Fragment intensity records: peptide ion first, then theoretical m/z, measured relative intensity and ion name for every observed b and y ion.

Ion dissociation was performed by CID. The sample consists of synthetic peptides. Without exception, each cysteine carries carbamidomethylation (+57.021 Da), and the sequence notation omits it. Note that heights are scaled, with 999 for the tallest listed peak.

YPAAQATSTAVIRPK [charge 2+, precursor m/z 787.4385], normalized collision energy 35
244.166 [59] [y2] / 261.123 [88] [b2]
332.160 [118] [b3] / 400.267 [323] [y3]
403.198 [132] [b4] / 436.272 [29] [y8++]
486.795 [59] [y9++] / 513.351 [353] [y4]
522.314 [73] [y10++] / 531.256 [264] [b5]
586.343 [132] [y11++] / 602.293 [250] [b6]
612.419 [353] [y5] / 621.862 [206] [y12++]
657.380 [264] [y13++] / 665.859 [632] [b13++]
683.456 [309] [y6] / 703.341 [103] [b7]
705.907 [691] [y14++] / 714.386 [294] [b14++]
871.536 [514] [y8] / 891.421 [44] [b9]
962.458 [73] [b10] / 972.584 [896] [y9]
1043.621 [999] [y10] / 1061.526 [162] [b11]
1171.679 [529] [y11] / 1174.610 [191] [b12]
1242.716 [220] [y12] / 1313.754 [279] [y13]
1330.711 [264] [b13] / 1410.806 [29] [y14]
1427.764 [44] [b14]

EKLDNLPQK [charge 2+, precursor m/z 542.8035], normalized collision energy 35
243.158 [102] [y4++] / 258.145 [51] [b2]
275.171 [34] [y2] / 300.653 [51] [b5++]
357.195 [68] [b6++] / 371.229 [152] [b3]
372.224 [542] [y3] / 414.235 [68] [y7++]
469.751 [474] [b8++] / 478.282 [999] [y8++]
485.308 [135] [y4] / 486.256 [660] [b4]
599.351 [203] [y5] / 600.299 [305] [b5]
713.383 [102] [b6] / 714.378 [186] [y6]
810.436 [17] [b7] / 827.462 [711] [y7]
938.494 [68] [b8] / 955.557 [102] [y8]

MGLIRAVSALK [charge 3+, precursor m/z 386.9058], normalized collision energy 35
130.602 [10] [y2++] / 147.113 [20] [y1]
189.069 [40] [b2] / 302.153 [30] [b3]
331.234 [20] [y3] / 371.226 [310] [b7++]
372.740 [30] [y7++] / 418.266 [30] [y4]
429.282 [120] [y8++] / 485.824 [190] [y9++]
514.335 [999] [y10++]

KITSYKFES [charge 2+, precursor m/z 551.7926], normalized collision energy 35
215.637 [10] [b4++] / 235.092 [30] [y2]
242.186 [110] [b2] / 343.234 [60] [b3]
361.216 [20] [b6++] / 382.161 [50] [y3]
430.266 [60] [b4] / 431.203 [20] [y7++]
434.750 [60] [b7++] / 487.745 [10] [y8++]
499.271 [609] [b8++] / 510.256 [120] [y4]
593.329 [160] [b5] / 673.319 [130] [y5]
721.424 [240] [b6] / 760.351 [180] [y6]
861.399 [999] [y7] / 868.493 [130] [b7]
974.483 [450] [y8] / 997.535 [30] [b8]

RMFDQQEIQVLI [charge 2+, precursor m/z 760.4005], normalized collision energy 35
245.186 [30] [y2] / 344.254 [10] [y3]
472.313 [30] [y4] / 524.748 [30] [b8++]
550.244 [20] [b4] / 588.777 [150] [b9++]
638.311 [999] [b10++] / 694.853 [839] [b11++]
714.440 [10] [y6] / 806.361 [10] [b6]
935.404 [30] [b7] / 1048.488 [80] [b8]
1176.547 [60] [b9] / 1275.615 [100] [b10]

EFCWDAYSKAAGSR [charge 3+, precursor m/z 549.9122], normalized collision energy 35
175.119 [20] [y1] / 195.608 [10] [y4++]
231.127 [50] [y5++] / 262.151 [20] [y2]
277.118 [30] [b2] / 295.174 [30] [y6++]
319.172 [470] [y3] / 338.690 [160] [y7++]
390.210 [340] [y4] / 420.222 [360] [y8++]
437.149 [30] [b3] / 455.741 [240] [y9++]
461.247 [260] [y5] / 513.254 [999] [y10++]
606.294 [859] [y11++] / 629.763 [20] [b10++]
686.309 [350] [y12++] / 693.793 [20] [b12++]
738.255 [10] [b5] / 759.843 [40] [y13++]

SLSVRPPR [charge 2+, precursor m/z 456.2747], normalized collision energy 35
175.119 [378] [y1] / 201.123 [230] [b2]
263.166 [67] [y4++] / 272.172 [122] [y2]
288.155 [162] [b3] / 312.701 [95] [y5++]
320.692 [67] [b6++] / 356.217 [405] [y6++]
369.224 [810] [y3] / 387.224 [108] [b4]
412.759 [175] [y7++] / 525.326 [216] [y4]
543.325 [999] [b5] / 624.394 [135] [y5]
640.378 [135] [b6] / 711.426 [149] [y6]
737.430 [310] [b7]

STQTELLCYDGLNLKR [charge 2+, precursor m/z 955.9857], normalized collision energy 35
303.214 [20] [y2] / 416.298 [30] [y3]
418.193 [20] [b4] / 530.341 [130] [y4]
547.236 [30] [b5] / 626.329 [30] [y10++]
643.425 [60] [y5] / 660.320 [70] [b6]
682.871 [50] [y11++] / 700.446 [949] [y6]
747.393 [50] [y12++] / 773.404 [80] [b7]
797.917 [190] [y13++] / 815.473 [240] [y7]
861.946 [140] [y14++] / 912.470 [40] [y15++]
933.435 [180] [b8] / 978.537 [380] [y8]
1096.498 [40] [b9] / 1138.567 [999] [y9]
1211.525 [170] [b10] / 1251.651 [639] [y10]
1268.546 [10] [b11] / 1364.735 [370] [y11]
1381.630 [30] [b12] / 1493.778 [100] [y12]
1495.673 [20] [b13] / 1594.826 [80] [y13]
1608.757 [50] [b14] / 1736.852 [20] [b15]

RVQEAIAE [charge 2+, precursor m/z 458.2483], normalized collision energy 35
148.060 [210] [y1] / 219.098 [559] [y2]
332.182 [60] [y3] / 349.203 [100] [b6++]
384.722 [470] [b7++] / 403.219 [10] [y4]
513.278 [20] [b4] / 532.261 [20] [y5]
584.315 [110] [b5] / 697.399 [999] [b6]
768.436 [569] [b7]

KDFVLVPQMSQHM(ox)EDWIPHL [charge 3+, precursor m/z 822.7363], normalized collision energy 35
244.129 [20] [b2] / 269.161 [50] [y2]
366.214 [400] [y3] / 391.198 [20] [b3]
479.298 [40] [y4] / 490.266 [60] [b4]
529.789 [20] [b9++] / 597.274 [20] [y9++]
603.350 [100] [b5] / 661.303 [20] [y10++]
665.377 [160] [y5] / 702.419 [460] [b6]
704.819 [60] [y11++] / 705.864 [40] [b12++]
770.340 [50] [y12++] / 779.381 [370] [b13++]
780.404 [80] [y6] / 799.471 [40] [b7]
834.369 [10] [y13++] / 843.903 [20] [b14++]
882.895 [839] [y14++] / 901.416 [250] [b15++]
909.446 [30] [y7] / 927.530 [20] [b8]
932.429 [230] [y15++] / 988.971 [150] [y16++]
994.456 [220] [b16++] / 1038.506 [60] [y17++]
1050.998 [999] [b17++] / 1056.482 [50] [y8]
1058.570 [30] [b9] / 1099.524 [60] [b18++]
1112.040 [160] [y18++] / 1168.054 [20] [b19++]
1169.553 [280] [y19++] / 1193.541 [20] [y9]
1273.661 [10] [b11] / 1408.631 [10] [y11]
1764.783 [30] [y14]